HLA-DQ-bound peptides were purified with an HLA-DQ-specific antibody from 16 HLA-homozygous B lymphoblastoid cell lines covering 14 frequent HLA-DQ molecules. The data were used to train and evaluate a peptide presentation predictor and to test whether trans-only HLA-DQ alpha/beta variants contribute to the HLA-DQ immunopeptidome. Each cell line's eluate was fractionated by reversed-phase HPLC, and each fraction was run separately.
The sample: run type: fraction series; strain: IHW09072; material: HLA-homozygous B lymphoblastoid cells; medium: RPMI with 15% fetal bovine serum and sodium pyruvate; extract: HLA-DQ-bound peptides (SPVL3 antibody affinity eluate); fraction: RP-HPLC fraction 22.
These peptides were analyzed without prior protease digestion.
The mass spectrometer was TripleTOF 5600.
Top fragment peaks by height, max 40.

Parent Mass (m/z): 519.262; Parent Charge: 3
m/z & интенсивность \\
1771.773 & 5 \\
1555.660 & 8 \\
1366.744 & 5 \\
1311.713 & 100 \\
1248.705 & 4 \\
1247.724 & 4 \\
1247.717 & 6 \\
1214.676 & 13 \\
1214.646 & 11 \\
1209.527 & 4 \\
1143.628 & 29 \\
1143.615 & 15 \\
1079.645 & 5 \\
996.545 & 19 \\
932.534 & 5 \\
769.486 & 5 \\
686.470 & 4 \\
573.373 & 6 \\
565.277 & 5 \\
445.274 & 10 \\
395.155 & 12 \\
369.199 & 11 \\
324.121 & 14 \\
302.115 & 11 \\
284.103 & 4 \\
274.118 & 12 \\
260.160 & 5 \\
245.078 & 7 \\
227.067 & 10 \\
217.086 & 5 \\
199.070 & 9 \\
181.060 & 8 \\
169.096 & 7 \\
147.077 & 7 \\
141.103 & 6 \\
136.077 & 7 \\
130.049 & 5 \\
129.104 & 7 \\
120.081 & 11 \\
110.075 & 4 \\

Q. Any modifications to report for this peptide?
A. Modified: yes (oxidation on M7).

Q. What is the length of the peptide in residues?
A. Peptide length = 13 residues.

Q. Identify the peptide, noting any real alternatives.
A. EDPAFYM(ox)LKGKLQ
Confidence in the match: 99%

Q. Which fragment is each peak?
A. imm(F) (120.081); y1-NH3 (130.049); imm(Y) (136.077); int. PA-CO (141.103); y1 (147.077); int. PA (169.096); a2 (217.086); b2-H2O (227.067); b2 (245.078); y2 (260.160); b3-H2O (324.121); b4-H2O (395.155); y4 (445.274); y5 (573.373); y8 (996.545); y9 (1143.628); y10 (1214.646); y11-CH4SO (1247.717); y11 (1311.713)

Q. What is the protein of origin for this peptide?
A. Interleukin-21 receptor (IL21R, Q9HBE5), residues 143 to 155.